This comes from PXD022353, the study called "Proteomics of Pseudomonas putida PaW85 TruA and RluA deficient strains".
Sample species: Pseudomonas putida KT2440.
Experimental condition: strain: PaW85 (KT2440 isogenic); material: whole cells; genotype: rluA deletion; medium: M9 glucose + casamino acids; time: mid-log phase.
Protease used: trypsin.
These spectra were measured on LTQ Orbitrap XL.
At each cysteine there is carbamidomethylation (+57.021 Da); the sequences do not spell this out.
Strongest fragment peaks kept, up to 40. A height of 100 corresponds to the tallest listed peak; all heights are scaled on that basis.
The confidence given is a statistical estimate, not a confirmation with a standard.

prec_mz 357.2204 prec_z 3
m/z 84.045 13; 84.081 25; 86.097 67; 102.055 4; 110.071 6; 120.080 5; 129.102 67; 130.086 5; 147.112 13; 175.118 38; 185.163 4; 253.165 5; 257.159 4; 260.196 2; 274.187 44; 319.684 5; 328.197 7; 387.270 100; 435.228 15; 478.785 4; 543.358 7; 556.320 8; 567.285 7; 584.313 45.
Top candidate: LREQGVIVR (prob. 99%)
Error: -0.9 ppm
Intensity explained: 69%
Protein match: Histidinol-phosphate aminotransferase (hisC, Q88P86)
Position in protein: 311-319
Neutral mass: 1068.639 Da
Order not fixed by the main ion series: R2-Q4
Peak identities: y1 175.118; y2 274.187; y3 387.270; y5 543.358; y8^2 478.785; b5 584.313; y2-NH3 257.159; b2-NH3 253.165; b5-NH3 567.285; a5 556.320; immonium E-H2O 84.045; immonium L/I 86.097; immonium E 102.055